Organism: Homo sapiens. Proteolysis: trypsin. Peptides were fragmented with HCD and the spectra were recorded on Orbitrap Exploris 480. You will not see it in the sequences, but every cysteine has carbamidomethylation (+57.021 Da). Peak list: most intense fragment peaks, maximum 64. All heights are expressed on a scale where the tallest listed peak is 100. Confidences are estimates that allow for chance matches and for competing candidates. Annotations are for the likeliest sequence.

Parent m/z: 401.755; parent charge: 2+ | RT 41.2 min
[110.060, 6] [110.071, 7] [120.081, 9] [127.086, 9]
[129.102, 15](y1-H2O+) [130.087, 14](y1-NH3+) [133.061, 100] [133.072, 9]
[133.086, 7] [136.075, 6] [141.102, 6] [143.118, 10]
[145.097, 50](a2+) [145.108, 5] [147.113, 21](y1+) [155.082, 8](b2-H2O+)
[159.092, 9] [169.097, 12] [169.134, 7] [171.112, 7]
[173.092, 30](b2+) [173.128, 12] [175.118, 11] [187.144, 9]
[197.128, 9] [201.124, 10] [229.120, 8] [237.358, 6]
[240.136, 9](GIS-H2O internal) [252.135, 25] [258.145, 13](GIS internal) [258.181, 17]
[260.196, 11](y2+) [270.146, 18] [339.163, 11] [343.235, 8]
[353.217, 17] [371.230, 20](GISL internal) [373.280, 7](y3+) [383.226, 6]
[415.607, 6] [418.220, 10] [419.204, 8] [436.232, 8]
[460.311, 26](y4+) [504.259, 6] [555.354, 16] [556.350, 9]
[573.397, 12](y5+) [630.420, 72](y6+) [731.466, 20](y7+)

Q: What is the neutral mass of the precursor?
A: Evaluating 2 × (m/z − 1.00728) gives 801.495 Da.

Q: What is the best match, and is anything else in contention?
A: ATGISLIK
Conf.: 99%

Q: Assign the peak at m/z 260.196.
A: At m/z 260.196: y2+, corresponding to the last 2 residues (IK), charge 1+.

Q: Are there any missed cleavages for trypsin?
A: No site was missed.

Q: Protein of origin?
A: Glycerol-3-phosphate dehydrogenase [NAD(+)], cytoplasmic (GPD1, P21695), residues 113 to 120.